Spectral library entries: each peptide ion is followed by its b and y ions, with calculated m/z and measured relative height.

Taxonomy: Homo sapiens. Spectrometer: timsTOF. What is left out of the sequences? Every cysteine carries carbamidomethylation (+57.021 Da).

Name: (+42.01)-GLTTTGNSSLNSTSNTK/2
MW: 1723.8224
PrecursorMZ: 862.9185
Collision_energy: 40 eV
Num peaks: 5
751.358 73 y7
864.442 100 y8
951.474 39 y9
974.479 52 b10
1209.571 52 y12

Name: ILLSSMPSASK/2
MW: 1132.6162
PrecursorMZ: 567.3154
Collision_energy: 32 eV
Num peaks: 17
227.175 34 b2
305.182 20 y3
340.259 45 b3
392.214 19 y4
427.292 18 b4
489.267 65 y5
514.324 23 b5
620.307 15 y6
645.364 23 b6
707.339 72 y7
742.417 18 b7
794.371 100 y8
829.449 11 b8
900.486 11 b9
907.455 59 y9
987.518 32 b10
1020.539 13 y10

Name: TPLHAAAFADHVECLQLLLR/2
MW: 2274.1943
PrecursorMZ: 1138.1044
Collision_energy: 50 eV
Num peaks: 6
288.203 84 y2
449.251 100 b4
591.325 71 b6
662.362 68 b7
809.430 48 b8
880.468 63 b9

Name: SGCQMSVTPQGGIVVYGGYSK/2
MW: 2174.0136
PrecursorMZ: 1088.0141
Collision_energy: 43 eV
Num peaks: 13
433.150 25 b4
511.251 96 y5
564.190 89 b5
651.223 32 b6
674.314 56 y6
750.291 100 b7
773.383 60 y7
851.339 74 b8
872.451 40 y8
1099.578 47 y11
1190.493 30 b12
1324.690 34 y13
1425.737 42 y14

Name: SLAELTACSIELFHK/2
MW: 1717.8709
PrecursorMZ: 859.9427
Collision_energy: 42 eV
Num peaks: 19
272.160 98 b3
284.172 44 y2
401.203 43 b4
431.240 25 y3
514.287 52 b5
544.324 18 y4
615.335 81 b6
673.367 35 y5
686.372 33 b7
786.451 15 y6
846.403 20 b8
873.483 41 y7
1033.514 100 y8
1104.551 61 y9
1175.561 11 b11
1205.598 43 y10
1318.682 12 y11
1447.725 39 y12
1518.762 16 y13

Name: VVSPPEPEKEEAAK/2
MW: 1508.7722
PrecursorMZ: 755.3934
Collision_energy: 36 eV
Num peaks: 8
547.272 76 y5
609.324 88 b6
675.367 49 y6
901.463 52 y8
1127.558 52 y10
1224.611 100 y11
1292.637 46 b12
1311.643 60 y12

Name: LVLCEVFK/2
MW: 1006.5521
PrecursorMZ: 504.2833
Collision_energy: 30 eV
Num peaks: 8
294.181 41 y2
393.250 22 y3
486.274 22 b4
522.292 33 y4
615.317 9 b5
682.323 100 y5
795.407 58 y6
894.475 11 y7